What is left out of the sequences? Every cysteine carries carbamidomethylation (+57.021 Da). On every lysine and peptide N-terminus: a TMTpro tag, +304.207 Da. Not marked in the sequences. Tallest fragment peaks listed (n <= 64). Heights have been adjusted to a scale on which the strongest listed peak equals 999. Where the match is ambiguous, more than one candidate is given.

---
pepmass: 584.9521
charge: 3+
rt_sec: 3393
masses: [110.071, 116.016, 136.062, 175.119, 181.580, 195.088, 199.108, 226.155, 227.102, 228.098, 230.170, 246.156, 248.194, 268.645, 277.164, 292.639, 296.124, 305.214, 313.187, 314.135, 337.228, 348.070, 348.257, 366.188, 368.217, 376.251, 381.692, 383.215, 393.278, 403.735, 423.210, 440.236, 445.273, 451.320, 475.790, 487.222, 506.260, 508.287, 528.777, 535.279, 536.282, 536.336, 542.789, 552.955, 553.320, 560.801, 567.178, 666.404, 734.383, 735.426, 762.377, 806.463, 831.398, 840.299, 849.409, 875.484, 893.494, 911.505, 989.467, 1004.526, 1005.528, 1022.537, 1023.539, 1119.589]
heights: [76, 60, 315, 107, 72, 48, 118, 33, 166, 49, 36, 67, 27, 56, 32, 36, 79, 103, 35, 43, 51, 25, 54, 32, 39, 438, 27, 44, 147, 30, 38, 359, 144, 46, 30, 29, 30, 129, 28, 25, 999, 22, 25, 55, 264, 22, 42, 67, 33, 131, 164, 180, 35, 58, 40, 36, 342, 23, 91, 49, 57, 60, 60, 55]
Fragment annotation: 110.071 is imm(H) | 175.119 is y1 | 195.088 is int(GH) | 199.108 is int(PE-CO) | 227.102 is int(PE) | 246.156 is y2 | 277.164 is y5++ | 296.124 is int(PES-H2O) | 305.214 is intact tag | 314.135 is int(PES) | 348.257 is a1 | 366.188 is y3-NH3 | 368.217 is y7-H3PO4++ | 376.251 is b1 | 383.215 is y3 | 403.735 is y8-H3PO4++ | 423.210 is y4-NH3 | 440.236 is y4 | 508.287 is a2 | 536.282 is b2 | 553.320 is y5 | 666.404 is y6 | 734.383 is a4 | 735.426 is y7-H3PO4 | 762.377 is b4 | 806.463 is y8-H3PO4 | 831.398 is b5-H2O | 849.409 is b5 | 893.494 is y9-H3PO4 | 989.467 is b7-H3PO4 | 1022.537 is y10-H3PO4 | 1023.539 is y10-H3PO4 iso1 | 1119.589 is y11-H3PO4
Candidates: {"ACPESAS(ph)LLGHAR": 0.99}
Modified residues: phosphorylation on S7 | Monoisotopic mass: 1751.8351 Da | Explained intensity: 73% | Cleavages seen: 10 of 12 | Species: Mus musculus | Neutral mass: 1751.834 Da | Order taken from the database: P3-E4, A6-S7

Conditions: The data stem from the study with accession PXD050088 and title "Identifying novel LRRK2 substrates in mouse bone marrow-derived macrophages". Sample origin: Mus musculus. Sample conditions: material: bone marrow-derived macrophages. Proteins were subjected to digestion with trypsin. Precursors were fragmented using HCD; instrument: Orbitrap Eclipse.